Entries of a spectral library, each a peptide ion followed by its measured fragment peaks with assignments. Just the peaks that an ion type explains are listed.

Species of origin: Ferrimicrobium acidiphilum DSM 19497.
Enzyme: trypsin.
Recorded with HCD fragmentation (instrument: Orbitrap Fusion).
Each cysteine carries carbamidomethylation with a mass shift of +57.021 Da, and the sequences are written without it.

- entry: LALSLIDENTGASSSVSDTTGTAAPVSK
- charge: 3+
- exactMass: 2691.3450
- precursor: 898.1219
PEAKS
185.128=7% b2
234.144=18% y2
298.212=8% b3
367.234=18% b4-H2O
385.245=17% b4
430.266=100% y4
470.335=6% a5
480.318=17% b5-H2O
498.329=28% b5
501.303=31% y5
572.341=18% y6
593.403=6% b6-H2O
611.413=22% b6
673.390=14% y7
726.439=7% b7
730.410=61% y8
831.459=33% y9
855.482=6% b8
932.505=23% y10
969.526=7% b9
1047.531=32% y11
1070.571=14% b10
1116.554=18% y12-H2O
1127.584=11% b11
1134.565=91% y12
1181.615=6% b12-NH3
1198.627=19% b12
1233.634=14% y13
1320.662=12% y14
1407.688=6% y15
1441.721=13% b15-H2O
1494.736=6% y16
1540.789=6% b16-H2O
1541.794=8% b16-H2O 13C
ID confidence: secure

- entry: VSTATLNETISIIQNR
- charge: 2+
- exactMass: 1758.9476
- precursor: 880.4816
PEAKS
175.118=7% y1
270.145=12% b3-H2O
289.160=7% y2
417.221=17% y3
442.229=5% b5-H2O
530.307=24% y4
537.306=6% y9²⁺
555.312=6% b6-H2O
573.326=6% b6
643.395=13% y5
730.422=57% y6
778.434=6% y14-H2O²⁺
843.509=28% y7
944.556=51% y8
1055.580=5% y9-H2O
1073.600=39% y9
1170.606=6% y10-NH3
1187.641=100% y10
1300.724=42% y11
1401.773=37% y12
1472.807=9% y13
ID confidence: secure